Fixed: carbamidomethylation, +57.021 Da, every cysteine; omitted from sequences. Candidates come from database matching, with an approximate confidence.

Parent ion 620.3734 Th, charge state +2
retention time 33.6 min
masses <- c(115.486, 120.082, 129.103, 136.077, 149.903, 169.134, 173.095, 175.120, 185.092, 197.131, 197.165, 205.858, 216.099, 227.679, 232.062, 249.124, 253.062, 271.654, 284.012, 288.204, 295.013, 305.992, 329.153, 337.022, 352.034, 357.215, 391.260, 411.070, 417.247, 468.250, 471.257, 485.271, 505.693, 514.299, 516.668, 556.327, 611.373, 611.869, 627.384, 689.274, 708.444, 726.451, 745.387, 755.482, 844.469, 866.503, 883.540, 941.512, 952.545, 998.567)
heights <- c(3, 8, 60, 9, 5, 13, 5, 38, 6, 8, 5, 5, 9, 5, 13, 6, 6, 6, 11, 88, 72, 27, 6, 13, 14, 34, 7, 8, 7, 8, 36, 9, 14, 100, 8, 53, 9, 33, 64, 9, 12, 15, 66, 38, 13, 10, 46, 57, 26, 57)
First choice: KLDQKLPELR (90%)
Species: Homo sapiens
Order not shown by the fragments: none
Peak labels: 175.120 [y1] | 288.204 [y2] | 417.247 [y3] | 514.299 [y4] | 627.384 [y5] | 755.482 [y6] | 883.540 [y7] | 998.567 [y8] | 556.327 [y9(2+)] | 357.215 [b3] | 485.271 [b4] | 726.451 [b6] | 952.545 [b8] | 866.503 [y7-NH3] | 468.250 [b4-NH3] | 708.444 [b6-H2O] | 611.373 [precursor-H2O(2+)] | 611.869 [precursor-NH3(2+)]

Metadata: The sample was obtained from Homo sapiens. Protein cleavage by trypsin. Acquired with HCD fragmentation.